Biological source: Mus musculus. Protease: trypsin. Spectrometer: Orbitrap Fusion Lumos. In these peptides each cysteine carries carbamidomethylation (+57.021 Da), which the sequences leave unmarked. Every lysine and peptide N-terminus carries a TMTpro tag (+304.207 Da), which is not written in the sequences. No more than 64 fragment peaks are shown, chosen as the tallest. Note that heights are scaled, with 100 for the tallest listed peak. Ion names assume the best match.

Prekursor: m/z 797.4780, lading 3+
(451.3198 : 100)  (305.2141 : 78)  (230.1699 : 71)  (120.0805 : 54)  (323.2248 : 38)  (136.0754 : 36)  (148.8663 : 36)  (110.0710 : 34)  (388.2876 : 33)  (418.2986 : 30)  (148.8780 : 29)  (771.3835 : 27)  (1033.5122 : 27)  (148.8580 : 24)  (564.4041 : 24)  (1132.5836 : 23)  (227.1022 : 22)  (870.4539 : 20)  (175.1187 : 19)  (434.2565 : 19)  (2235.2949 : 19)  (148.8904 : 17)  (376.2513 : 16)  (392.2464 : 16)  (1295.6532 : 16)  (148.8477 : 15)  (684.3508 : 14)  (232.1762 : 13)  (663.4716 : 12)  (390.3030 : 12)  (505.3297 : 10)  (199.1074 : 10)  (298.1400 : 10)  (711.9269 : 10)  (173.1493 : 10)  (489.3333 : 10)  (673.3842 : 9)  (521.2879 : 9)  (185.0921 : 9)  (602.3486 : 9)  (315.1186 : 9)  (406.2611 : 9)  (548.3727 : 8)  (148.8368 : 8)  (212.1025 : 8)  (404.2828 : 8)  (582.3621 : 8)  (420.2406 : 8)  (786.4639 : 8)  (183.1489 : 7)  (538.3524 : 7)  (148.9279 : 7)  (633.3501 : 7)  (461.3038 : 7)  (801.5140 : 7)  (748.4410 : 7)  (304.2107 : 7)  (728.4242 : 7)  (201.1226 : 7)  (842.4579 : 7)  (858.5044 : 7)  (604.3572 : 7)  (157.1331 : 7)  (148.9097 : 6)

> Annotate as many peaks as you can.
y1 +K: 451.3198
y2 +L: 564.4041
y3 +V: 663.4716
b1 +E: 434.2565
b2 +S: 521.2879
b3 +Y: 684.3508
b4 +S: 771.3835
b5 +V: 870.4539
b6 +Y: 1033.5122
b7 +V: 1132.5836
b8 +Y: 1295.6532
a1: 406.2611
a5: 842.4579
internal YVYK: 858.5044
imm(Y): 136.0754
cleaved tag: 305.2141

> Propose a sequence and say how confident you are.
ESYSVYVYKVLK (99%)

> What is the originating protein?
Histone H2B type 1-C/E/G (H2bc4, Q6ZWY9), residues 36 to 47 (other genes whose proteins hold it: 11).

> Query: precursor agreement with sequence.
The expected m/z is 797.4766, making the error +1.8 ppm.

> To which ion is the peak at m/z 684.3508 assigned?
m/z 684.3508 is due to b3, that is, the first 3 residues (ESY), charge 1+.